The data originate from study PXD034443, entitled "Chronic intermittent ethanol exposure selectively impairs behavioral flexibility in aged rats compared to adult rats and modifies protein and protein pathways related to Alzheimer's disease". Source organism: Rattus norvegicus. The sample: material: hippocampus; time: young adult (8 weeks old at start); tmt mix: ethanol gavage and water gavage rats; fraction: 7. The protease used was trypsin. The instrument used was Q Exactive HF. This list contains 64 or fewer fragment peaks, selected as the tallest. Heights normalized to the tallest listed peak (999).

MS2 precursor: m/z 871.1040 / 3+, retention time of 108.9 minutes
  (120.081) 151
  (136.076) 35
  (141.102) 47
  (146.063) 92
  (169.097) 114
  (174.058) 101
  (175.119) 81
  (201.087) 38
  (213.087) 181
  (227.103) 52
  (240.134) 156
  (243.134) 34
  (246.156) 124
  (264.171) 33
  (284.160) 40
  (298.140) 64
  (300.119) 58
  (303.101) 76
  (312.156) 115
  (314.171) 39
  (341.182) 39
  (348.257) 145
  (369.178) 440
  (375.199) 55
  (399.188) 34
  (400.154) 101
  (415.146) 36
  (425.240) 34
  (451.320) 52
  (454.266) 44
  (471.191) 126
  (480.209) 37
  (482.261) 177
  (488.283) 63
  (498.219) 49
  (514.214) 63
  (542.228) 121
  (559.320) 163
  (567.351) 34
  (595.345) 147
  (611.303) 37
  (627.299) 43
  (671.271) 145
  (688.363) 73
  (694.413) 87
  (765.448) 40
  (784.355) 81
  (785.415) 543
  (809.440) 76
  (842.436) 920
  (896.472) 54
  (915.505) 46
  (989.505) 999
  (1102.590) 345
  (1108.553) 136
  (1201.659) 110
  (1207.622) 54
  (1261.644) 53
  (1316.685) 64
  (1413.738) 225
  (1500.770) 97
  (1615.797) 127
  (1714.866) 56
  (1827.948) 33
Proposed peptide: [Acetyl]-MEPAAEILVDSPDVIFGPEAIEAR (confident)
Modified residues: acetylation on the N-terminus; Calculated monoisotopic mass: 2610.2887 Da; Matched intensity: 86%; Cleavages seen: 23 of 23; From protein: Inositol-3-phosphate synthase 1 (Isyna1, Q6AYK3); Organism: Rattus norvegicus; Order not fixed by the main ion series: none
Assigned peaks: 120.081 imm F | 141.102 int. PA-CO | 146.063 a1 | 169.097 int. PA | 174.058 b1 | 175.119 y1 | 201.087 int. AE | 213.087 int. PD | 227.103 int. EP | 240.134 int. PAA | 243.134 int. EI | 246.156 y2 | 298.140 int. EPA | 300.119 int. DSP | 303.101 b2 | 312.156 int. PDV | 314.171 int. AEI | 369.178 int. EPAA | 375.199 y3 | 399.188 int. VDSP | 400.154 b3 | 415.146 int. DSPD | 425.240 int. PDVI | 471.191 b4 | 482.261 int. PAAEI | 488.283 y4 | 542.228 b5 | 559.320 y5 | 595.345 int. PAAEIL | 611.303 int. PEAIEA | 671.271 b6 | 688.363 y6 | 784.355 b7 | 785.415 y7 | 842.436 y8 | 989.505 y9 | 1102.590 y10 | 1201.659 y11 | 1316.685 y12 | 1413.738 y13 | 1500.770 y14 | 1615.797 y15 | 1714.866 y16 | 1827.948 y17